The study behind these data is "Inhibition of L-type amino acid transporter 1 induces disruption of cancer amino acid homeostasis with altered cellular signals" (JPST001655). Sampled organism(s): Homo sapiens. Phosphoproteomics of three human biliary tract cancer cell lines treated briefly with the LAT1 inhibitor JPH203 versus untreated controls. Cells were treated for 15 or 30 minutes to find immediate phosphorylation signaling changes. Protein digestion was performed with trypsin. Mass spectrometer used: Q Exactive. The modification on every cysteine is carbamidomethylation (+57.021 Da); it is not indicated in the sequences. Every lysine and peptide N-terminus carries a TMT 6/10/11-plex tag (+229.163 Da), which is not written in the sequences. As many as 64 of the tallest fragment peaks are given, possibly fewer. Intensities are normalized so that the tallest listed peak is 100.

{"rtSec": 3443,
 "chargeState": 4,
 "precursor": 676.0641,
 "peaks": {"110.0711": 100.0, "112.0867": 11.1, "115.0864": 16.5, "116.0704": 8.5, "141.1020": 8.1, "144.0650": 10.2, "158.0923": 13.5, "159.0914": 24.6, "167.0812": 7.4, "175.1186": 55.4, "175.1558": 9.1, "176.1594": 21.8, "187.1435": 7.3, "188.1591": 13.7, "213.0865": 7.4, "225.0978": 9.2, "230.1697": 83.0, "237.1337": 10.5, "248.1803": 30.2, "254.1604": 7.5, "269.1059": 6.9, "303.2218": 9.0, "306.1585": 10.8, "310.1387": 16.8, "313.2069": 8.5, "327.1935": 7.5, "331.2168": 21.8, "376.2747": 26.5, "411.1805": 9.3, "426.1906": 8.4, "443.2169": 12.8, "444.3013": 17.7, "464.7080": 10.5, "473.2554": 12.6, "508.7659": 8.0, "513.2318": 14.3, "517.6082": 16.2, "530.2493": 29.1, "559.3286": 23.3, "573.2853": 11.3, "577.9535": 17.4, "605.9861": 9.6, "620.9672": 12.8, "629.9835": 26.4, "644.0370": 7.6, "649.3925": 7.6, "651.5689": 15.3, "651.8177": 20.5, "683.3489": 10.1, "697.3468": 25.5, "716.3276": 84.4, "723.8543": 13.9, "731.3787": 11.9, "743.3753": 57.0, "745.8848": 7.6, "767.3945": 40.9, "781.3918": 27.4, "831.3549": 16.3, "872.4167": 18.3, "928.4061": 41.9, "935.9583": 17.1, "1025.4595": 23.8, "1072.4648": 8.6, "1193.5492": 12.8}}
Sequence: TLDS(+79.97)DEERPRPAPPDWSHMR
Confidence in the match: confident
PTMs: phosphorylation on S4 | Elemental formula: C109[13C]4H175N33[15N]O39PS | Calculated monoisotopic mass: 2700.2319 Da | Precursor mass error: -1.7 ppm | Intensity explained: 65% | Cleavages seen: 15 of 19 | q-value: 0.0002 | Organism: Homo sapiens | Neutral mass: 2700.227 Da | Order not fixed by the main ion series: S4-D5, E7-R8, P9-R10, P11-A12
Ion assignments: immonium H at 110.0711, immonium R-NH3 at 112.0867, y1-NH3 at 158.0923, immonium W at 159.0914, y1 at 175.1186, int PD at 213.0865, int SH at 225.0978, intact tag at 230.1697, int RP at 254.1604, int HM at 269.1059, a1 at 303.2218, y2 at 306.1585, y7+++ at 310.1387, b1 at 331.2168, y3-NH3 at 426.1906, y3 at 443.2169, b2 at 444.3013, y7++ at 464.7080, y8++ at 513.2318, y4 at 530.2493, b3 at 559.3286, y14+++ at 577.9535, y15+++ at 620.9672, prec-H3PO4++++ at 651.5689, prec-H3PO4++++ isotope at 651.8177, y5 at 716.3276, y12++ at 723.8543, b5-H3PO4 at 743.3753, y6 at 831.3549, b6-H3PO4 at 872.4167, y7 at 928.4061, y8 at 1025.4595, y10 at 1193.5492